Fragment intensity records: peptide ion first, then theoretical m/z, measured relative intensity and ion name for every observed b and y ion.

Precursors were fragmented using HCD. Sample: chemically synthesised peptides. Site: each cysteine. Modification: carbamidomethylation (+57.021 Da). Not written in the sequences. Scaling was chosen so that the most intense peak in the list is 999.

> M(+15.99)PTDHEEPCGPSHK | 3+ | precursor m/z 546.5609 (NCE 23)
147.113 67 y1
245.095 132 b2
263.143 31 y5^2
284.172 25 y2
299.618 22 b5^2
364.139 106 b6^2
391.684 999 y7^2
428.661 806 b7^2
456.206 60 y8^2
461.170 29 b4
468.257 63 y4
477.187 76 b8^2
520.727 89 y9^2
557.202 157 b9^2
585.713 27 b10^2
589.256 124 y10^2
598.229 82 b5
646.770 87 y11^2
685.309 107 y6
697.294 280 y12^2
727.272 101 b6
745.820 556 y13^2
782.361 619 y7
856.314 414 b7
911.404 37 y8

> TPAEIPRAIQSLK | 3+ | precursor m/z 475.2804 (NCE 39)
147.113 696 y1
199.108 256 b2
260.197 194 y2
270.145 76 b3
347.229 168 y3
399.187 50 b4
456.785 263 y8^2
475.277 81 b9^2
475.287 81 y4
513.327 252 y9^2
577.848 378 y10^2
613.367 999 y11^2
659.409 37 y6
661.893 184 y12^2
912.562 320 y8
949.547 84 b9
1025.647 61 y9
1154.689 20 y10
1225.726 49 y11

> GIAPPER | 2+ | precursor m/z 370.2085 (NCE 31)
171.113 566 b2
175.119 450 y1
242.150 90 b3
249.637 725 y4^2
401.214 665 y3
498.267 999 y4
569.304 837 y5